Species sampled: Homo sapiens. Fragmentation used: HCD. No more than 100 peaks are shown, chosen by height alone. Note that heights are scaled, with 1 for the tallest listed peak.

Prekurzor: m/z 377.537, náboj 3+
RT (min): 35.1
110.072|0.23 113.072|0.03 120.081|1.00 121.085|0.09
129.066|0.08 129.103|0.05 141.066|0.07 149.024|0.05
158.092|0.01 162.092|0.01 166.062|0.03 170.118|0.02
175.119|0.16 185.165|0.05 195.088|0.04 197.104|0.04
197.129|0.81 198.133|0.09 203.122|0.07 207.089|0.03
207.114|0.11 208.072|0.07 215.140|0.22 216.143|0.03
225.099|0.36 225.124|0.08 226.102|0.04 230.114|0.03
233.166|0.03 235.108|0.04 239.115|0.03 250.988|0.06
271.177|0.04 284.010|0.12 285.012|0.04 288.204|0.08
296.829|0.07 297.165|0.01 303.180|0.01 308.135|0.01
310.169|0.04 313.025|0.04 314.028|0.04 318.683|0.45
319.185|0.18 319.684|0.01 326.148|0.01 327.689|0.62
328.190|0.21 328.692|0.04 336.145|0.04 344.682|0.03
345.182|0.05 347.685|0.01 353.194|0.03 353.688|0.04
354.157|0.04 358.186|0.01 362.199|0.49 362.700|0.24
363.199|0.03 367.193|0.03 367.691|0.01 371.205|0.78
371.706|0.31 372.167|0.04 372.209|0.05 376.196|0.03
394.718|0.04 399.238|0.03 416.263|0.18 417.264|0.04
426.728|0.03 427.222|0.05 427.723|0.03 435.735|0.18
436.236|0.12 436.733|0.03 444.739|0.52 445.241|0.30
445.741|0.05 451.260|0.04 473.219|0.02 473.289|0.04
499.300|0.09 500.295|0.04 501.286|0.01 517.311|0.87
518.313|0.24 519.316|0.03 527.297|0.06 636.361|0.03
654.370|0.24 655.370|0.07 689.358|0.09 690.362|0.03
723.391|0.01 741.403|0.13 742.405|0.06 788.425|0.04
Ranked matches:
- Q[+0.9840]LFSHTQLR - 99%
Mods: deamidation on Q1 | Formula: C50H79N15O15 | Calculated mass: 1129.5880 Da | Intensity explained: 78% | Bond coverage: 8 of 8 | Taxon: Homo sapiens | Neutral mass: 1129.589 Da
Fragment matches: 175.119 y1+ +R, 288.204 y2+ +L, 416.263 y3+ +Q, 517.311 y4+ +T, 654.370 y5+ +H, 327.689 y5++, 741.403 y6+ +S, 371.205 y6++, 444.739 y7++ +F, 296.829 y7+++, 501.286 y8++ +L, 158.092 y1-NH3+, 271.177 y2-NH3+, 399.238 y3-NH3+, 499.300 y4-H2O+, 636.361 y5-H2O+, 318.683 y5-H2O++, 723.391 y6-H2O+, 362.199 y6-H2O++, 435.735 y7-H2O++, 225.124 b2-H2O+, 215.140 a2+, 197.104 internal-SH-CO, 207.089 internal-SH-H2O, 207.114 internal-FS-CO, 225.099 internal-SH, 230.114 internal-TQ, 235.108 internal-FS, 239.115 internal-HT, 308.135 internal-SHT-H2O, 326.148 internal-SHT, 354.157 internal-FSH-H2O, 372.167 internal-FSH, 473.219 internal-FSHT, 110.072 immonium H, 120.081 immonium F, 121.085 immonium F isotope, 216.143 a2+ isotope, 226.102 internal-SH isotope, 297.165 y7+++ isotope, 319.185 y5-H2O++ isotope, 319.684 y5-H2O++ 2nd isotope, 328.190 y5++ isotope, 328.692 y5++ 2nd isotope, 362.700 y6-H2O++ isotope, 363.199 y6-H2O++ 2nd isotope, 371.706 y6++ isotope, 372.209 y6++ 2nd isotope, 417.264 y3+ isotope, 436.236 y7-H2O++ isotope, 436.733 y7-H2O++ 2nd isotope, 445.241 y7++ isotope, 445.741 y7++ 2nd isotope, 518.313 y4+ isotope, 519.316 y4+ 2nd isotope, 655.370 y5+ isotope, 742.405 y6+ isotope